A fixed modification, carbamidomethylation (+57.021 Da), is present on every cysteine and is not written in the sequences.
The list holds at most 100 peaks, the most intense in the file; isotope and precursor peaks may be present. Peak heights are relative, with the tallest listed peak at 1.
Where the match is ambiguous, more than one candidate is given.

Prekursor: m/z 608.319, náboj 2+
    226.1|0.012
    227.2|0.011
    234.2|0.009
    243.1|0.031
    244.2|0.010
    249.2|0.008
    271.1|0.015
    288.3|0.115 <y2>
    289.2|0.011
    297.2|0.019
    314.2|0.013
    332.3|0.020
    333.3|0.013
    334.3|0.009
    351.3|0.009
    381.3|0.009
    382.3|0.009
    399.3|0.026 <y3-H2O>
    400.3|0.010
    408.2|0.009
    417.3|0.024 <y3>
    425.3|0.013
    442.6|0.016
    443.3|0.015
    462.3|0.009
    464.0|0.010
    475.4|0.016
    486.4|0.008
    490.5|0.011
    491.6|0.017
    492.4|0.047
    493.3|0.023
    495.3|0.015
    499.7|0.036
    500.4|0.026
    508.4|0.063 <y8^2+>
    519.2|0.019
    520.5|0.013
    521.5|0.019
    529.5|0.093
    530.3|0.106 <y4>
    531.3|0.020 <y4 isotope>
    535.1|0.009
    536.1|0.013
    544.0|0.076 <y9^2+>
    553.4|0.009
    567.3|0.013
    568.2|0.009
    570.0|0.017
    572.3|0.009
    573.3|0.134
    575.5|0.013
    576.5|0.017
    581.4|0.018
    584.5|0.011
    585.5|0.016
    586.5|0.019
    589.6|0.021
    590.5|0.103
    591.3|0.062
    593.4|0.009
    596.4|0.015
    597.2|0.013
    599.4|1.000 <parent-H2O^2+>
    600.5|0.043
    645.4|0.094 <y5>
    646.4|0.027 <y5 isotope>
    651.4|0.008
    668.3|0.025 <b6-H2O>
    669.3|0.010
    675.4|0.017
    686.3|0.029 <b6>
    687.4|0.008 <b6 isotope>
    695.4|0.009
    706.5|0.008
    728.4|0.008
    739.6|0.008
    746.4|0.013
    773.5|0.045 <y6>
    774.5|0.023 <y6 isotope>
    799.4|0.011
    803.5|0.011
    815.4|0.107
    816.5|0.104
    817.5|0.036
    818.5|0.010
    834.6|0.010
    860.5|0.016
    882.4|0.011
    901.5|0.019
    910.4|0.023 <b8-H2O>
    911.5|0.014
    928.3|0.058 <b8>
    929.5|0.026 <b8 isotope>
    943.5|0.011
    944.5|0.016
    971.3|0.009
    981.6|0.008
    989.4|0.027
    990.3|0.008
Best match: EANQKDIEIR
Assignment confidence: firm
Modified residues: none
Intensity explained: 51%
Cleavages seen: 7 of 9
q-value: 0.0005

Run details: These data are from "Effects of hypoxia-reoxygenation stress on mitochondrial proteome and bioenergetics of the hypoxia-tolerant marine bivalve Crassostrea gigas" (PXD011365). This sample is of Magallana gigas origin. Recorded for this sample: material: gill mitochondria; extract: phosphoprotein-enriched mitochondrial proteins. Peptides were generated by digestion with trypsin. MS2 resolution: low (0.5 m/z tolerance).